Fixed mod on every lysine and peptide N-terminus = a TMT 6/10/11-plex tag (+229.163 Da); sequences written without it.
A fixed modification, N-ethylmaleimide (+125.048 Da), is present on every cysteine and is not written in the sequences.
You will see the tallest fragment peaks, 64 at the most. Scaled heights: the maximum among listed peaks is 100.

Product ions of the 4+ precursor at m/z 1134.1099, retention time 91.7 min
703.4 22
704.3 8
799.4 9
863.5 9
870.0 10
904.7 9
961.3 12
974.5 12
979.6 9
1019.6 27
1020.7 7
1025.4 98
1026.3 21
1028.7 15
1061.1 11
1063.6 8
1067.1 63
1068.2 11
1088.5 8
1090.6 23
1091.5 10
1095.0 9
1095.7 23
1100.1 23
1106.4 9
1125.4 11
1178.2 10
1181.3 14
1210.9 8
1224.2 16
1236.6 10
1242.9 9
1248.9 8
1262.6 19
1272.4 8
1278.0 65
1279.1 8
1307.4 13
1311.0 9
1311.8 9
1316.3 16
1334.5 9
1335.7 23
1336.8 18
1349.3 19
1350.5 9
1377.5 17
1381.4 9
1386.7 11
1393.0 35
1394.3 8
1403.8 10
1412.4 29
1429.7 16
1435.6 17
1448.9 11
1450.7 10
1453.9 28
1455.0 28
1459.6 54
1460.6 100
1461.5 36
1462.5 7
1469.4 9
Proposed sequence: QTEDSLANEQDHLASKEEELKDVQNMNFLLK
Assignment confidence: near certain
Competing matches: nothing close
Precursor error: +5.0 ppm; Explained intensity: 51%; Order not fixed by the main ion series: T2-D4, S5-A7, E9-Q10, A14-E17, Q24-M26, N27-K31
Explained peaks: 863.5 y5+, 1236.6 y8+, 1335.7 y9+, 1450.7 y10+, 904.7 y11++, 1412.4 y18++, 1063.6 y21+++, 1278.0 y27+++, 1393.0 y30+++, 703.4 b4+, 974.5 b7+, 1088.5 b8+, 1460.6 b11+, 799.4 b12++, 1178.2 b17++, 1307.4 b19++, 1067.1 b22+++, 1025.4 y20+++ or y13++, 1090.6 y7-H2O+ or y14++, 704.3 b4+ isotope, 1336.8 y9+ isotope, 1461.5 b11+ isotope

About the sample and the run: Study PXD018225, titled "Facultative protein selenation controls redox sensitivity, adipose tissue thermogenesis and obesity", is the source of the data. The sample under study is from Mus musculus. Proteins were digested with trypsin. The fragmentation method was CID, and the measurements were made on LTQ Orbitrap Velos. Fragments were measured at unit resolution, so match them within 0.5 m/z.